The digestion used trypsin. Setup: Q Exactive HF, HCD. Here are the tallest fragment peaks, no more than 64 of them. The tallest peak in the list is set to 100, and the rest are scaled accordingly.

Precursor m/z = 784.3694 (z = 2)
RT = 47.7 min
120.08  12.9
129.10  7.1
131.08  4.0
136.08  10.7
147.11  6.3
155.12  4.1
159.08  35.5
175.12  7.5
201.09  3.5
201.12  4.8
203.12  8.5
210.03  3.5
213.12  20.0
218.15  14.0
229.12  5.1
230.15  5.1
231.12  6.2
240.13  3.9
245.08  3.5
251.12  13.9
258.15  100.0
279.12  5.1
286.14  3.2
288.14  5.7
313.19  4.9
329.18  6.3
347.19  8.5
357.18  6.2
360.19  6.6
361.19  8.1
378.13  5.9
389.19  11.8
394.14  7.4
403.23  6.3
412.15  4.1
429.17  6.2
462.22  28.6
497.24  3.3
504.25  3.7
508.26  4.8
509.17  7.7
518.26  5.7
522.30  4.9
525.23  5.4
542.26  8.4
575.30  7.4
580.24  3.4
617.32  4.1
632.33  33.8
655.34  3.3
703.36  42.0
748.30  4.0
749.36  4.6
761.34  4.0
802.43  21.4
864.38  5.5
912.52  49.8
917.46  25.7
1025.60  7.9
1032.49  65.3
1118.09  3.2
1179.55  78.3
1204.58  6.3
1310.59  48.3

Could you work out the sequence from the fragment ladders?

For the precursor at m/z 784.3694 in charge state 2+, the neutral mass is 1566.724 Da.

Starting from water plus a proton (19.018), the y series reads from the C-terminus:
y1 147.11: +128.09 = K
y2 218.15: +71.04 = A
y3 347.19: +129.04 = E
y4 462.22: +115.03 = D
y5 575.30: +113.08 = L/I
y6 632.33: +57.03 = G
y7 703.36: +71.03 = A
y8 802.43: +99.07 = V
y9 917.46: +115.03 = D
y10 1032.49: +115.03 = D
y11 1179.55: +147.06 = F
y12 1310.59: +131.04 = M
Final y -> MH+: 257.14 = possibly E + K, or R + T

b series (read from the N-terminus; start 1.007, a proton):
b2 159.08: +158.07 = possibly A + S, or G + T
b3 258.15: +99.07 = V
b4 389.19: +131.04 = M

Together the steps give [158.07 Da]VMFDDVAGLDEAK, with each open stretch written as its mass. I and L are not distinguished.

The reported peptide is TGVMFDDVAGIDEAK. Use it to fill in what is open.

Gap 158.07 -> TG (158.069)
Total: 1566.724 Da calculated, 1566.724 Da from the precursor.

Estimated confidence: 99%
Ions assigned: 147.11 y1 | 218.15 y2 | 347.19 y3 | 462.22 y4 | 575.30 y5 | 632.33 y6 | 703.36 y7 | 802.43 y8 | 917.46 y9 | 1032.49 y10 | 1179.55 y11 | 1310.59 y12 | 159.08 b2 | 258.15 b3 | 389.19 b4 | 129.10 y1-H2O | 201.12 y2-NH3 | 329.18 y3-H2O | 240.13 b3-H2O | 748.30 b7-H2O | 131.08 a2 | 230.15 a3 | 361.19 a4 | 201.09 int. EA | 203.12 int. VM-CO | 229.12 int. ID | 231.12 int. VM | 245.08 int. DE | 251.12 int. MF-CO | 279.12 int. MF | 286.14 int. DVA | 288.14 int. GVM | 357.18 int. AGID | 378.13 int. FDD | 394.14 int. MFD | 509.17 int. MFDD | 120.08 imm F